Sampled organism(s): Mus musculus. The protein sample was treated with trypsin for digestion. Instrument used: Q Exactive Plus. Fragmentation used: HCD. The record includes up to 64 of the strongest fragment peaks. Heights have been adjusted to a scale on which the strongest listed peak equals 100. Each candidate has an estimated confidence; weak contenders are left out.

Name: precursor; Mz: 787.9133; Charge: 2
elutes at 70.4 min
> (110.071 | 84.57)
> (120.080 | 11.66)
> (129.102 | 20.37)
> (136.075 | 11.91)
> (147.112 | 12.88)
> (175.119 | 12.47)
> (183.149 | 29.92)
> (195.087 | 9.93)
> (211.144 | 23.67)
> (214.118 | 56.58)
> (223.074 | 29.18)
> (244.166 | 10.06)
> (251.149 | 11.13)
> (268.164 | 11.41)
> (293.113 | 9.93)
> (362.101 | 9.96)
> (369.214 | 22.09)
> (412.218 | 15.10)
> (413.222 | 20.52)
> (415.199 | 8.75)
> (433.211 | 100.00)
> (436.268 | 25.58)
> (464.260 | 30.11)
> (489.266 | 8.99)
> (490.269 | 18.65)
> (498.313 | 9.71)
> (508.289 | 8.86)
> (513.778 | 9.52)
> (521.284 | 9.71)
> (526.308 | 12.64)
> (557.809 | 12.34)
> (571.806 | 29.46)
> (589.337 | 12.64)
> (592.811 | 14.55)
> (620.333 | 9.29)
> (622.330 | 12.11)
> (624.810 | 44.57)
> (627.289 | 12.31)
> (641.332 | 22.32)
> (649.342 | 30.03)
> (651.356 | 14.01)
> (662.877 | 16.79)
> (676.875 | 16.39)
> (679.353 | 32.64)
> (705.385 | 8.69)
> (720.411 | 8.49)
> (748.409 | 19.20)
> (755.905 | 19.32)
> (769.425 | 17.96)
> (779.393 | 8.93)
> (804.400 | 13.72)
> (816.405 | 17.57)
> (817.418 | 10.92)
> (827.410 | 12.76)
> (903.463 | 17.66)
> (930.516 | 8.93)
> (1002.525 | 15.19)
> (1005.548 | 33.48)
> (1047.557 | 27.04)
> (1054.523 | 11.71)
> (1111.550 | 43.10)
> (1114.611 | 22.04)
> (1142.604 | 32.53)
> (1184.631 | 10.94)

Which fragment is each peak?
223.074 -> y(2); 433.211 -> y(4); 627.289 -> y(6); 827.410 -> y(8); 1054.523 -> y(11); 1111.550 -> y(12); 624.810 -> y(13) 2+; 214.118 -> b(2); 464.260 -> b(4); 521.284 -> b(5); 649.342 -> b(7); 748.409 -> b(8); 1005.548 -> b(11); 1142.604 -> b(12); 571.806 -> b(12) 2+; 620.333 -> b(13) 2+; 676.875 -> b(14) 2+; 705.385 -> b(15) 2+; 369.214 -> y(4)-CH4SO; 415.199 -> y(4)-H2O; 1047.557 -> y(12)-CH4SO; 592.811 -> y(13)-CH4SO 2+; 930.516 -> b(10)-H2O; 436.268 -> a(4); 720.411 -> a(8); 1114.611 -> a(12); 755.905 -> prec-CH4SO 2+; 779.393 -> prec-NH3 2+; 183.149 -> internal-PI-CO; 195.087 -> internal-HG; 211.144 -> internal-PI; 251.149 -> internal-IH; 268.164 -> internal-PIG; 110.071 -> imm. H

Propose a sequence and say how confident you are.
1. VNIHGGAVSLGHPIGM(ox) (very strong)

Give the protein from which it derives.
Acetyl-CoA acetyltransferase, mitochondrial (Acat1, Q8QZT1), residues 371 to 386.

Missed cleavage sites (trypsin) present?
No, none.

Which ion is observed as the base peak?
m/z 433.211 is identified as y(4), representing the last 4 residues (PIGM), charge 1+.